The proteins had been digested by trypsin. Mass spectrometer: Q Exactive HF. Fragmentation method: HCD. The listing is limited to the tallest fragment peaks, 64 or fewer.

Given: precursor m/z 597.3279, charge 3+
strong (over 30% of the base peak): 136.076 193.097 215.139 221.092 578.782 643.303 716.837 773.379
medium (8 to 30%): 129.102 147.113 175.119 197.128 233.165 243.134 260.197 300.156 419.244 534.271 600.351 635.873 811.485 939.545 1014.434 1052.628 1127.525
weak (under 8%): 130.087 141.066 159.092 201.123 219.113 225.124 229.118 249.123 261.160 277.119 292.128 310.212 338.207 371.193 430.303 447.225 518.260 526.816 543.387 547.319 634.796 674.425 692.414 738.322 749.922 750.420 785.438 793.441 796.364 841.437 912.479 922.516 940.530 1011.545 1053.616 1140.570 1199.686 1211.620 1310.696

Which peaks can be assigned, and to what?
y1 (147.113), y2 (260.197), y4 (430.303), y5 (543.387), y6 (674.425), y7 (811.485), y8 (939.545), y9 (1052.628), y9++ (526.816), y10 (1199.686), y10++ (600.351), y11++ (635.873), y12++ (692.414), y13++ (749.922), y14++ (785.438), b2 (221.092), b3 (292.128), y1-H2O (129.102), y1-NH3 (130.087), y8-NH3 (922.516), a2 (193.097), internal DL-CO (201.123), internal AF (219.113), internal DL (229.118), internal FL-CO (233.165), internal FL (261.160), internal ADL (300.156), internal ADLA (371.193), internal DLAF (447.225), imm Y (136.076), y13++ 13C (750.420)

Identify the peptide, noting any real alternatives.
GYADLAFLQHMIAVLK
Probability: 99%
Other possibilities: none

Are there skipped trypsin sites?
None were missed.

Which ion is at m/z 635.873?
m/z 635.873 is y11++: the last 11 residues (AFLQHMIAVLK), charge 2+.

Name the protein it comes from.
site-specific DNA-methyltransferase (adenine-specific) (V1I91_02495, A0ABU7IQ28, Maribacter cobaltidurans), residues 335 to 350.

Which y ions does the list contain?
y1, y2, y4, y5, y6, y7, y8, y9, y10, y11, y12, y13 and y14.